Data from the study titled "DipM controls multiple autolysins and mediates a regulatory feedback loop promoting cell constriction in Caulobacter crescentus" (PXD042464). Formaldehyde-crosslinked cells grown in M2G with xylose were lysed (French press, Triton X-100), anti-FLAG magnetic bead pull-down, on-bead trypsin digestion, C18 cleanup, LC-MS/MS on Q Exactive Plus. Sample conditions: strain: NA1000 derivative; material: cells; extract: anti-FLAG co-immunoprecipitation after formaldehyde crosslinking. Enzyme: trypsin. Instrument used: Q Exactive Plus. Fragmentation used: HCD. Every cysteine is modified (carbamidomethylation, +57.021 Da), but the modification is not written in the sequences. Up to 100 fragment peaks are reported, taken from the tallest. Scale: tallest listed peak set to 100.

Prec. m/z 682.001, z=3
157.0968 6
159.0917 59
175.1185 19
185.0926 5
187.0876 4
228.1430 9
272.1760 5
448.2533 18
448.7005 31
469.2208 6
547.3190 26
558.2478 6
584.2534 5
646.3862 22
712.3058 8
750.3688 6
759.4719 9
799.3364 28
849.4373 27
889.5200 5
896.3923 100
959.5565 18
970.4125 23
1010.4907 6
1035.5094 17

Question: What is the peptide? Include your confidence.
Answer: KTYDLEVWLPSQDMYR, confident, 99%

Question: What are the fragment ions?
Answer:
mz,ion
157.0968,int PS-CO
159.0917,W immonium
175.1185,y1
185.0926,int PS
448.7005,y7++
469.2208,y3
584.2534,y4
712.3058,y5
750.3688,b6
799.3364,y6
849.4373,b7
896.3923,y7
1035.5094,b8

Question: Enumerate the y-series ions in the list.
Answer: y1, y3, y4, y5, y6 and y7.

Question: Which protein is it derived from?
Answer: Serine--tRNA ligase (serS, B8GX53), residues 388 to 403.